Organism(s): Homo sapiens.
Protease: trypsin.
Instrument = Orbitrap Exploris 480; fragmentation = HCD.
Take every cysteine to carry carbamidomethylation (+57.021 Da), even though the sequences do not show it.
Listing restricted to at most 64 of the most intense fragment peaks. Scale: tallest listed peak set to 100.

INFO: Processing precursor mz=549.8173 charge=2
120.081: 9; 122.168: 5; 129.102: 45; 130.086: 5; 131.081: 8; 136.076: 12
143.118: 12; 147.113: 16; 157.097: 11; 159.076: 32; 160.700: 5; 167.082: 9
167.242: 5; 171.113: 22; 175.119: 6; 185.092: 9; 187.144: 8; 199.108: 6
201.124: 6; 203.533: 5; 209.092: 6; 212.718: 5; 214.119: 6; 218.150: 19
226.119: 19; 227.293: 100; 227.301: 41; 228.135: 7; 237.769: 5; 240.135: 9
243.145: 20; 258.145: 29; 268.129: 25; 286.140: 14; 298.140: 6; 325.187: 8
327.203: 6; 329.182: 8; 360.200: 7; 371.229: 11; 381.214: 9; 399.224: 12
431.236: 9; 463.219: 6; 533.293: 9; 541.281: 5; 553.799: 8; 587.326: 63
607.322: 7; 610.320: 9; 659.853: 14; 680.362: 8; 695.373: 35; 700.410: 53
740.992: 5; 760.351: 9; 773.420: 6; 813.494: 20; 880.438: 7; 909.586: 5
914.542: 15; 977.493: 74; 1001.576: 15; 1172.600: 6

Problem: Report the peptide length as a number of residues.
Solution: The peptide has 12 residues.

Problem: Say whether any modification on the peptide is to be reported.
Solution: No, none to report.

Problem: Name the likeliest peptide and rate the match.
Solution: PSTIIGVAGAGR 0.99

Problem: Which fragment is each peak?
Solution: [(157.097, "a2"), (167.082, "b2-H2O"), (175.119, "y1"), (185.092, "b2"), (228.135, "internal GVA"), (258.145, "a3"), (268.129, "b3-H2O"), (286.140, "b3"), (360.200, "y4"), (371.229, "a4"), (381.214, "b4-H2O"), (399.224, "b4"), (431.236, "y5"), (587.326, "y7"), (700.410, "y8"), (813.494, "y9"), (914.542, "y10"), (1001.576, "y11")]

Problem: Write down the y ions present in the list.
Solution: y1, y4, y5, y7, y8, y9, y10 and y11.

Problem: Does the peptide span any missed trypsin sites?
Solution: No missed sites.